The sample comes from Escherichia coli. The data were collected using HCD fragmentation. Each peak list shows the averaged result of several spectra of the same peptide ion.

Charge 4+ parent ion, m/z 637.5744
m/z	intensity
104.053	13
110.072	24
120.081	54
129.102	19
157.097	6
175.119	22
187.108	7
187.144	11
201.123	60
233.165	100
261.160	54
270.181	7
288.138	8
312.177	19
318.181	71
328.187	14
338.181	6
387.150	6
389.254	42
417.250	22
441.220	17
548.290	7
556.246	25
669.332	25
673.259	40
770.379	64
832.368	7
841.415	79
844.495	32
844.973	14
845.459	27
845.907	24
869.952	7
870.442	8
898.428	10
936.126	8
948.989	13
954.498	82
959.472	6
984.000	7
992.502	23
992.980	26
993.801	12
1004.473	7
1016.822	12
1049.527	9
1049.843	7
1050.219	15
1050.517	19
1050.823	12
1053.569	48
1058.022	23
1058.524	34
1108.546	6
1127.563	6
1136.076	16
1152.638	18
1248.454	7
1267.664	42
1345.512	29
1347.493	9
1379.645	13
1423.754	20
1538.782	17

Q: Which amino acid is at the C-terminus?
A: Arginine, written R.

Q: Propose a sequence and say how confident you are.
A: FIGVM[Oxidation]SGTSLDGVDVVLATIDEHR
Posterior probability: 0.99

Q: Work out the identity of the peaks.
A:
- 233.165: a2
- 954.498: y8
- 841.415: y7
- 318.181: b3
- 770.379: y6
- 201.123: int(SL)
- 120.081: imm F
- 261.160: b2
- 1053.569: y9
- 1267.664: y11
- 389.254: a4
- 556.246: y4
- 669.332: y5
- 110.072: imm H
- 992.502: y19++
- 175.119: y1
- 417.250: b4
- 1423.754: y13
- 129.102: int(GV-CO)
- 312.177: y2
- 1152.638: y10
- 441.220: y3
- 1538.782: y14
- 104.053: imm M
- 948.989: y18++
- 870.442: y16++ 13C
- 270.181: int(IGV)
- 869.952: y16++
- 157.097: int(GV)
- 387.150: int(DGVD)

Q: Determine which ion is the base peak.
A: m/z 233.165 is assigned as a2, that is, the first 2 residues (FI), charge 1+, minus CO.

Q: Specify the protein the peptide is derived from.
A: Anhydro-N-acetylmuramic acid kinase (anmK, P77570), residues 6 to 29.

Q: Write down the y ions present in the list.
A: y1, y2, y3, y4, y5, y6, y7, y8, y9, y10, y11, y13, y14, y16, y18 and y19.

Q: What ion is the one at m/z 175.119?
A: m/z 175.119 is labelled y1, which refers to the last residue (R), charge 1+.